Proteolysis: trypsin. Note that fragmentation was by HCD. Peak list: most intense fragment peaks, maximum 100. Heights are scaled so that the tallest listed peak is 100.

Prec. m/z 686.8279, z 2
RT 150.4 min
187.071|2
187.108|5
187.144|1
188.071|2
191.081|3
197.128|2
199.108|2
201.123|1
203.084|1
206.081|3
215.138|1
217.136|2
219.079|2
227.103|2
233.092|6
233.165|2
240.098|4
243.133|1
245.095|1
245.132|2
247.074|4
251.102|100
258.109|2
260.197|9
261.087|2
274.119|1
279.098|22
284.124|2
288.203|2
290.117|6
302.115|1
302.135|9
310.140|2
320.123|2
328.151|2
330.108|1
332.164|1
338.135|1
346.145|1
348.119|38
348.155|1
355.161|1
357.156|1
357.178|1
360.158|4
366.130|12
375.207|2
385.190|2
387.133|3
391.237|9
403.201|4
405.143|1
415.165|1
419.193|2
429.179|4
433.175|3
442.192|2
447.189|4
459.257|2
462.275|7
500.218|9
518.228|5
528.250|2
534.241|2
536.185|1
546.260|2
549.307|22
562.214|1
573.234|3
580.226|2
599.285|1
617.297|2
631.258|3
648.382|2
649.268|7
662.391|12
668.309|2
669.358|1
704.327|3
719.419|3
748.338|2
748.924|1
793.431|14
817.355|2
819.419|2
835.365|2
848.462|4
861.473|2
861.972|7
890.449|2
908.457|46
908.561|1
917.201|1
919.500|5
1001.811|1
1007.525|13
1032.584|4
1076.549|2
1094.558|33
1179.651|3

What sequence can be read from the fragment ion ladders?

In neutral form, the 2+ precursor at m/z 686.8279 has a mass of 1371.641 Da.

y series from the C-terminal end, starting value H2O + H+ (19.018):
y2 260.197: +241.179 = a gap (could be K + L/I, in either order)
y3 391.237: +131.040 = M
y4 462.275: +71.038 = A
y5 549.307: +87.032 = S
y6 662.391: +113.084 = L/I
y7 793.431: +131.040 = M
y8 908.457: +115.026 = D
y9 1007.525: +99.068 = V
y10 1094.558: +87.033 = S
The last y ion falls 278.09 short of MH+, which corresponds to a gap (could be D + Y, or F + M, or M + M(+15.99), in either order)

Take a proton (1.007) as the start and read the b series from the N-terminus:
b2 279.098: +278.091 = a gap (could be D + Y, or F + M, or M + M(+15.99), in either order)
b3 366.130: +87.032 = S
b5 580.226: +214.096 = a gap (could be D + V, in either order)

Together the steps give {278.091}SVDMLSAM{241.179}, with each open stretch written as its mass. Read L as L or I.

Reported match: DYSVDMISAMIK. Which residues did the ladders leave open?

Gap 278.091 -> DY (278.090)
Gap 241.179 -> IK (241.179)
Peptide mass: 1371.641 Da (calculated).

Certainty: near certain, 99%
Fragment ions: 187.108 int SV, 201.123 int IS, 203.084 int AM, 217.136 int MI-CO, 219.079 int DM-CO, 245.132 int MI, 247.074 int DM, 251.102 a2+, 260.197 y2+, 261.087 b2-H2O+, 279.098 b2+, 284.124 int SVD-H2O, 290.117 int SAM, 302.135 int SVD, 332.164 int MIS, 338.135 a3+, 346.145 int VDM, 348.119 b3-H2O+, 360.158 int DMI, 366.130 b3+, 391.237 y3+, 403.201 int MISA, 433.175 int SVDM, 447.189 b4-H2O+, 462.275 y4+, 549.307 y5+, 562.214 b5-H2O+, 580.226 b5+, 662.391 y6+, 793.431 y7+, 890.449 y8-H2O+, 908.457 y8+, 1007.525 y9+, 1076.549 y10-H2O+, 1094.558 y10+
Probably co-isolated: EQYPETMFLAEAFTRPK, charge 3, m/z 686.67; its peaks: 258.109 b2+, 518.228 b4+, 648.382 y5+, 719.419 y6+, 848.462 y7+, 919.500 y8+, 1032.584 y9+, 1179.651 y10+